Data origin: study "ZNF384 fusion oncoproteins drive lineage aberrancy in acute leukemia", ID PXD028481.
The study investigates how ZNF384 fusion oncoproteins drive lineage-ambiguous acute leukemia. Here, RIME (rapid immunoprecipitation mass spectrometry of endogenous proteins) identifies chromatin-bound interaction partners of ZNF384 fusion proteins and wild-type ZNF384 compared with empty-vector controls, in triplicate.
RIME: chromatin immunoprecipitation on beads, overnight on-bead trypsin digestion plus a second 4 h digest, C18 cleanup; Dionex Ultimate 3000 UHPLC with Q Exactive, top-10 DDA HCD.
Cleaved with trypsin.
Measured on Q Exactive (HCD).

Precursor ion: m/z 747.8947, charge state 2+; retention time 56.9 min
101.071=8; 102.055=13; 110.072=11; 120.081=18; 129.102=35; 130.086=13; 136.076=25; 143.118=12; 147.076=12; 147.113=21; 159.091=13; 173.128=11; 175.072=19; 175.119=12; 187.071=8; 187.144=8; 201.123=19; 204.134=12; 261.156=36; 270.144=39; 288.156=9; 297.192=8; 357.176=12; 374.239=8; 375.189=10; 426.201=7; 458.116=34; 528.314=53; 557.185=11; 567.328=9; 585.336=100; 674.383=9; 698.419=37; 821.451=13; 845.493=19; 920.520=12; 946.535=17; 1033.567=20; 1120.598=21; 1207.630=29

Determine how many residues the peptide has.
Number of residues: 16.

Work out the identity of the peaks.
120.081 is F immonium, 129.102 is y1-H2O, 130.086 is y1-NH3, 147.076 is a2, 147.113 is y1, 173.128 is int SL-CO, 175.072 is b2, 201.123 is int SL, 204.134 is y2, 261.156 is y3, 270.144 is b3-H2O, 288.156 is b3, 357.176 is b4-H2O, 374.239 is y4, 375.189 is b4, 528.314 is y6, 585.336 is y7, 698.419 is y8, 845.493 is y9, 946.535 is y10, 1033.567 is y11, 1120.598 is y12, 1207.630 is y13

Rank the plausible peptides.
SSLSSSTFLGPGLGGK, 99%

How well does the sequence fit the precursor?
The calculated m/z comes out at 747.8936, for an error of +1.5 ppm.

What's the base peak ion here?
m/z 585.336 is assigned as y7, that is, the last 7 residues (GPGLGGK), charge 1+.

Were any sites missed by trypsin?
No missed sites.

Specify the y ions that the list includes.
y1, y2, y3, y4, y6, y7, y8, y9, y10, y11, y12 and y13.